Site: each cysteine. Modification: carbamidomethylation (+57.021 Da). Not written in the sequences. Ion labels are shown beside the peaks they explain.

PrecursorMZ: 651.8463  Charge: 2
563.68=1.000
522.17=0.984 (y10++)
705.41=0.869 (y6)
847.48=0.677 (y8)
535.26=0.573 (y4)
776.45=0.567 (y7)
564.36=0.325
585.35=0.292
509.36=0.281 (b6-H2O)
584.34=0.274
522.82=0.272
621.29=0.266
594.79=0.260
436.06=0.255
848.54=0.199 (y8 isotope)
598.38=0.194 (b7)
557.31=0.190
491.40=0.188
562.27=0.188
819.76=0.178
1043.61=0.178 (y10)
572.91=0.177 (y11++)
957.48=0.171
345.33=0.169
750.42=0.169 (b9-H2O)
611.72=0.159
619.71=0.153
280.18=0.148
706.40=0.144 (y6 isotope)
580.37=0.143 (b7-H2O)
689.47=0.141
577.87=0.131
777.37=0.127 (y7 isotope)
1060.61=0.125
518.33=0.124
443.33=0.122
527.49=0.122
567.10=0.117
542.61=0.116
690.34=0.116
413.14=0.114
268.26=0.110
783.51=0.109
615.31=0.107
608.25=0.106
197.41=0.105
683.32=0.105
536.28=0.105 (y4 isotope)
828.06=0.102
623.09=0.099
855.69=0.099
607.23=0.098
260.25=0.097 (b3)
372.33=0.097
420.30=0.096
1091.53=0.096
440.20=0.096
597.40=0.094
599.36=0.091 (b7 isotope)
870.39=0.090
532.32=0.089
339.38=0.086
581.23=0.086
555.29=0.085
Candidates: {"GTTPVAAGLVM[Oxidation]NR": "99%"}
Modifications: oxidation on M11; Formula: C54H95N17O18S; Monoisotopic mass: 1301.6762 Da; Share of listed intensity explained: 42%; Stretches of unproven order: G1-T2, P4-V5, G8-L9, V10-R13

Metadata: The specimen is from Sus scrofa domesticus. Sample details: strain: Pietrain; material: epididymal spermatozoa; health: mature fertile; fraction: gel band 18; extract: SDS extraction, SDS-PAGE in-gel tryptic digest. Digestion protease: trypsin. Peptides were fragmented with CID and the spectra were recorded on LTQ Orbitrap Velos. MS2 resolution: low (0.5 m/z tolerance).